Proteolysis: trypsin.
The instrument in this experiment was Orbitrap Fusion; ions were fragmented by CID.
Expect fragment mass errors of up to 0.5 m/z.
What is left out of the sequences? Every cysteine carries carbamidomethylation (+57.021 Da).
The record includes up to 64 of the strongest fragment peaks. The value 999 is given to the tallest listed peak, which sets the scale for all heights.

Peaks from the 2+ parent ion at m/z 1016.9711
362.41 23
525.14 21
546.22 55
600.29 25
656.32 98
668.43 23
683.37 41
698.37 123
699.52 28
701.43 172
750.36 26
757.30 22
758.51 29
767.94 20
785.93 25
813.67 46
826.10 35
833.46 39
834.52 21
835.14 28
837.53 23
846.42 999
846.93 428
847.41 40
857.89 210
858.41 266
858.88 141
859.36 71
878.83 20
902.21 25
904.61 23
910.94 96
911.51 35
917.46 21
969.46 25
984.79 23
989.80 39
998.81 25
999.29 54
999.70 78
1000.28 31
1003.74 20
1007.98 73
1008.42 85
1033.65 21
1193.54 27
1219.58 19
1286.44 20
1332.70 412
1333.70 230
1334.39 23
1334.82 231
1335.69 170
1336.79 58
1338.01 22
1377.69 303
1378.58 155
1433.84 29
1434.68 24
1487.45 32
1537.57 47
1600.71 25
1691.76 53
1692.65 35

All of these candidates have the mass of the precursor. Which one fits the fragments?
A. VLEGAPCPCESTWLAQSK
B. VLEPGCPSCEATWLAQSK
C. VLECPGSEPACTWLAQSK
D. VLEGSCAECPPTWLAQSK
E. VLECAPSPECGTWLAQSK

Answer: B (VLEPGCPSCEATWLAQSK).

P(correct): 0.99
Fragment matches:
y15²⁺ 846.42
y12 1377.69
y12 isotope 1378.58
b6 656.32
y16²⁺ 910.94
precursor-H2O²⁺ 1007.98
y5 546.22
y15 1691.76
y7 833.46
y15 isotope 1692.65
y10 1193.54
b14 1600.71
y8 904.61
y7 isotope 834.52
y9 1033.65